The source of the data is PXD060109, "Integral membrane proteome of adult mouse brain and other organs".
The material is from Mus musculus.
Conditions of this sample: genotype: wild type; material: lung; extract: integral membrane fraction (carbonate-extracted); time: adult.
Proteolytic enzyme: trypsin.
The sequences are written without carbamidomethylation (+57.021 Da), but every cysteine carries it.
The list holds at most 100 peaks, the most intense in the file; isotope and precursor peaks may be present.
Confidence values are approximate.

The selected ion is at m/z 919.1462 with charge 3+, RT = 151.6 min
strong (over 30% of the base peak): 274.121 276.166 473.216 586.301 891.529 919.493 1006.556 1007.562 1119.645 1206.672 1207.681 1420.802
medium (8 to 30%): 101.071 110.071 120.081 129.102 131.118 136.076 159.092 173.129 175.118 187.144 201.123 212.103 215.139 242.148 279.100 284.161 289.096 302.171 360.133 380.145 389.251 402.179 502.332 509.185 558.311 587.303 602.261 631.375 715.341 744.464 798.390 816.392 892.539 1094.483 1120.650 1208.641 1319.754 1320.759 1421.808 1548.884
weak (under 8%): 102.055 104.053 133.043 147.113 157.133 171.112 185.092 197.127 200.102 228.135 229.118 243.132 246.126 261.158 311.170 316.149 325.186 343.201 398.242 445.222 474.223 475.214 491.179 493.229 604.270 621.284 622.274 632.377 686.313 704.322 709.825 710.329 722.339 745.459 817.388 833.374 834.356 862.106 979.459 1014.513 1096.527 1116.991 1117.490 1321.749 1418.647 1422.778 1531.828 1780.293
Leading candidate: ICQAIETYDLQTLSLDFLELLTR
Posterior probability: 0.99
Lower-ranked matches: none close
Mods: only the fixed ones
Formula: C123H199N29O40S
Calculated mass: 2754.4150 Da
Precursor error: +0.6 ppm
Explained intensity: 76%
Cleavages seen: 20 of 22
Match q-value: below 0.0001
Protein match: Formin-like protein 1 (Fmnl1, Q9JL26)
Location: 727-749
Species: Mus musculus
Measured neutral mass: 2754.417 Da
Residues whose order the peaks leave open: I1-C2, L10-Q11
Peak annotations: 175.118 [y1+]; 276.166 [y2+]; 389.251 [y3+]; 502.332 [y4+]; 631.375 [y5+]; 744.464 [y6+]; 891.529 [y7+]; 1006.556 [y8+]; 1119.645 [y9+]; 1206.672 [y10+]; 1319.754 [y11+]; 1420.802 [y12+]; 274.121 [b2+]; 402.179 [b3+]; 473.216 [b4+]; 586.301 [b5+]; 715.341 [b6+]; 816.392 [b7+]; 979.459 [b8+]; 1094.483 [b9+]; 1531.828 [y13-NH3+]; 1418.647 [b12-H2O+]; 246.126 [a2+]; 445.222 [a4+]; 173.129 [int(LS-CO)]; 187.144 [int(TL-CO)]; 197.127 [int(TL-H2O)]; 200.102 [int(QA)]; 201.123 [int(LS)]; 215.139 [int(TL)]; 229.118 [int(DL)]; 242.148 [int(LQ)]; 243.132 [int(IE)]; 261.158 [int(FL)]; 284.161 [int(TLS-H2O)]; 289.096 [int(CQ)]; 302.171 [int(TLS)]; 316.149 [int(SLD)]; 360.133 [int(CQA)]; 380.145 [int(TYD)]; 493.229 [int(TYDL)]; 509.185 [int(ETYD)]; 101.071 [immonium Q]; 102.055 [immonium E]; 120.081 [immonium F]; 133.043 [immonium C(cam)]; 136.076 [immonium Y]; 474.223 [b4+ 13C]; 587.303 [b5+ 13C]; 632.377 [y5+ 13C]; 817.388 [b7+ 13C]; 892.539 [y7+ 13C]; 1007.562 [y8+ 13C]; 1120.650 [y9+ 13C]; 1207.681 [y10+ 13C]; 1320.759 [y11+ 13C]; 1421.808 [y12+ 13C]